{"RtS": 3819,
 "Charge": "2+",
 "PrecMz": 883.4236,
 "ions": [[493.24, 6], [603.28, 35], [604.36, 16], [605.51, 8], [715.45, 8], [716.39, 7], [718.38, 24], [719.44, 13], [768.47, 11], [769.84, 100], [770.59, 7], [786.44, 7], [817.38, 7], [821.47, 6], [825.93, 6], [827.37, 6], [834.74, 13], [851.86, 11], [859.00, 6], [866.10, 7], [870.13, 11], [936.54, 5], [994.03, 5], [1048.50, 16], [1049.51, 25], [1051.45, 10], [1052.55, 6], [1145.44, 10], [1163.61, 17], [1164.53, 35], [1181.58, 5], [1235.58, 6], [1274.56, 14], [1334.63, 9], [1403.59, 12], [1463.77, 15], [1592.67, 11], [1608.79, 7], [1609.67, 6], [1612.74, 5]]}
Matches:
* [Acetyl]-ADK[TMT6plex]EAFDDAVEER	0.99
Modifications: acetylation on the N-terminus and a TMT 6/10/11-plex tag on K3; Calculated monoisotopic mass: 1764.8369 Da; Mass error: -2.4 ppm; Intensity explained: 52%; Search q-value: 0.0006; Protein match: Isoform 2 of Histone-binding protein RBBP4 (RBBP4, Q09028-2); Species: Homo sapiens
Peaks accounted for: y(11)²⁺ (769.84), y(5) (603.28), y(6) (718.38), b(8) (1163.61), b(7) (1048.50), y(5)+i (604.36), y(6)+i (719.44), b(5)-H2O (768.47), b(8)-H2O (1145.44), y(9) (1051.45), b(4) (715.45), b(5) (786.44), y(12)²⁺ (827.37), y(9)+i (1052.55)

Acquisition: Organism(s): Homo sapiens. Sample details: fraction: 2. The proteins were cleaved with trypsin. Fragmentation: CID; instrument: Orbitrap Fusion Lumos. Low-resolution MS/MS; allow 0.5 m/z on fragment masses.